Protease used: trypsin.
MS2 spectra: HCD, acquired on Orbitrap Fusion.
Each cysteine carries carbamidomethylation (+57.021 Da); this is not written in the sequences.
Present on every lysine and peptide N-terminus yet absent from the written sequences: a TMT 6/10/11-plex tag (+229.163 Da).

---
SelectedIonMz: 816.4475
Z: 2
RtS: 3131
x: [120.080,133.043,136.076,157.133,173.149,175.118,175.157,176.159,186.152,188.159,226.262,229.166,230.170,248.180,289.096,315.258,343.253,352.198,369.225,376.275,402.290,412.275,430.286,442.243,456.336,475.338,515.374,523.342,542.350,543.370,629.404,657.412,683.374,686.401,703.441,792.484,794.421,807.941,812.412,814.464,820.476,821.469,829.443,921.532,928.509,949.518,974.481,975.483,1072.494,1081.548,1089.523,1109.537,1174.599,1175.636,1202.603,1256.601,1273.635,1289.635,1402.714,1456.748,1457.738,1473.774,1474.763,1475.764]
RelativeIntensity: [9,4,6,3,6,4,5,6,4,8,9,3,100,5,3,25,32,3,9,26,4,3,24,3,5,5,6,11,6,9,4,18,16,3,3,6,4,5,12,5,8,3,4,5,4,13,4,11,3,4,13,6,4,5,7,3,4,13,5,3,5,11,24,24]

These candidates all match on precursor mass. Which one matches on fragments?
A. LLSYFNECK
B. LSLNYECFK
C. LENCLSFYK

Candidate B. For the b and y ions, the match counts are 7 for A, 15 for B and 5 for C.

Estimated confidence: firm, 99%
Peak identities: 120.080: F immonium; 133.043: C(cam) immonium; 136.076: Y immonium; 230.170: tag ion; 315.258: a_1; 343.253: b_1; 376.275: y_1; 402.290: a_2; 412.275: b_2-H2O; 430.286: b_2; 515.374: a_3; 523.342: y_2; 543.370: b_3; 657.412: b_4; 683.374: y_3; 792.484: a_5; 807.941: prec-NH3^2+; 812.412: y_4; 820.476: b_5; 949.518: b_6; 975.483: y_5; 1072.494: y_6-NH3; 1081.548: a_7; 1089.523: y_6; 1109.537: b_7; 1202.603: y_7; 1289.635: y_8